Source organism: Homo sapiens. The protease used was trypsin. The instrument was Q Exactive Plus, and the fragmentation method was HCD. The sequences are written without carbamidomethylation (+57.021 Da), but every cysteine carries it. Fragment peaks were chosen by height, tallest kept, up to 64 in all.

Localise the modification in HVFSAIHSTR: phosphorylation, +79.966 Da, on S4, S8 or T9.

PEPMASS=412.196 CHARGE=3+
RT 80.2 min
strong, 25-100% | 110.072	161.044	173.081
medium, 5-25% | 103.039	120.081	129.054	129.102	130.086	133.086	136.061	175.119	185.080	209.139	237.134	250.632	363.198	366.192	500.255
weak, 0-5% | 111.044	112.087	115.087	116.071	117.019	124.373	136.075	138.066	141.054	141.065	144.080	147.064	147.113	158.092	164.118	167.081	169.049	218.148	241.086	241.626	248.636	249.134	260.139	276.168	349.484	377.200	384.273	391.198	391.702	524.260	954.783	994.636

Agreement with y4++ at 250.632, y3+ at 363.198 and y4+ at 500.255 is found for S4 but not for S8. y4++ at 250.632, y3+ at 363.198 and y4+ at 500.255 can be explained by S4 but not by T9. S4 carries the modification: HVFS[Phospho]AIHSTR.

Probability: 99%
Peak assignments:
110.072 → H immonium
112.087 → R-NH3 immonium
120.081 → F immonium
158.092 → y1-NH3+
175.119 → y1+
209.139 → a2+
237.134 → b2+
241.626 → y4-H2O++
250.632 → y4++
276.168 → y2+
363.198 → y3+
366.192 → b3-H2O+
377.200 → y7-H3PO4++
500.255 → y4+
524.260 → b5-H3PO4+